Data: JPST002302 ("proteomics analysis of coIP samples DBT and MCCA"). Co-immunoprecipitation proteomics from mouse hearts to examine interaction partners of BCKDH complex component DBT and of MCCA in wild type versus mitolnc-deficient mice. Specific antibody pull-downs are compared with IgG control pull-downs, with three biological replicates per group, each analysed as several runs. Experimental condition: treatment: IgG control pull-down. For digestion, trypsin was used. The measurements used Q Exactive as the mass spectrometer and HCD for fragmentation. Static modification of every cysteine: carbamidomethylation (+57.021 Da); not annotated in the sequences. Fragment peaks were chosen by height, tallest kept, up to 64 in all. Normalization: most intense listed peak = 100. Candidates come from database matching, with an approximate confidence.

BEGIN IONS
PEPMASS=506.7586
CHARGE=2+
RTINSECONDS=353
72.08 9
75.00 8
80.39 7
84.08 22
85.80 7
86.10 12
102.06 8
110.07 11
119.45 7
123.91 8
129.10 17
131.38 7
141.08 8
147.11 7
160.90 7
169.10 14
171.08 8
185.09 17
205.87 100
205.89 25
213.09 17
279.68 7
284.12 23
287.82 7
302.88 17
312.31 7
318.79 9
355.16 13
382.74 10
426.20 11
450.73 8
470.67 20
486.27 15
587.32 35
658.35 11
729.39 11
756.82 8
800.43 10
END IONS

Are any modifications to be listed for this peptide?
No modifications to list.

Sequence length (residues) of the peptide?
11 amino acid residues.

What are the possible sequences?
DPAAAPATGNK
Confidence: 99%

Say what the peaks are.
84.08 is imm K-NH3; 129.10 is y1-H2O; 147.11 is y1; 185.09 is a2; 213.09 is b2; 284.12 is b3; 355.16 is b4; 426.20 is b5; 587.32 is y6; 658.35 is y7; 729.39 is y8; 800.43 is y9

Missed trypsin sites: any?
Count: 0.

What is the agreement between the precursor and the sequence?
Theory gives m/z 506.7565; the error is then +4.1 ppm.

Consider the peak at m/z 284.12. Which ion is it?
You are looking at b3 at m/z 284.12, which corresponds to the first 3 residues (DPA), charge 1+.